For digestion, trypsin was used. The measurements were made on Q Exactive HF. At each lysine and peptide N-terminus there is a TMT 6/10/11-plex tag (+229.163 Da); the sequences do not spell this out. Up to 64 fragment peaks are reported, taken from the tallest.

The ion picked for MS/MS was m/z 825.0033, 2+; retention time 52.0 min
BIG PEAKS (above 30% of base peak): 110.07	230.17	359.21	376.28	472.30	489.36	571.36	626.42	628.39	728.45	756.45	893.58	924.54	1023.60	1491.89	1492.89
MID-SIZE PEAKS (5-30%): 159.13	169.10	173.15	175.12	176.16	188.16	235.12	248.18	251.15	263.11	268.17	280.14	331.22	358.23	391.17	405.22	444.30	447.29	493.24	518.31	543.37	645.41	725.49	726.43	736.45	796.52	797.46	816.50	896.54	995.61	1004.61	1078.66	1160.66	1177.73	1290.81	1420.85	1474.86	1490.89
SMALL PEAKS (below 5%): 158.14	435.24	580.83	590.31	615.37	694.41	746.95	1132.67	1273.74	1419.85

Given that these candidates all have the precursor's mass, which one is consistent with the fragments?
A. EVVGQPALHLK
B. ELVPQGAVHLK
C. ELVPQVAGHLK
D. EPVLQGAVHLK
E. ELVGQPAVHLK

E
Per candidate, the matched b and y ions number 9 for A, 16 for B, 13 for C, 12 for D and 20 for E.

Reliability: confident, 99%
What each peak is:
mz,ion
110.07,imm H
169.10,internal PA
230.17,cleaved tag
251.15,internal HL
268.17,internal PAV
331.22,a1
359.21,b1
376.28,y1
405.22,internal PAVH
444.30,a2
447.29,y6^2
472.30,b2
489.36,y2
518.31,internal PAVHL
543.37,a3
571.36,b3
580.83,b9^2
626.42,y3
628.39,b4
725.49,y4
728.45,a5
756.45,b5
796.52,y5
816.50,precursor-NH3^2
893.58,y6
896.54,a7
924.54,b7
995.61,a8
1004.61,y7-NH3
1023.60,b8
1078.66,y8
1132.67,a9
1160.66,b9
1177.73,y9
1273.74,b10
1290.81,y10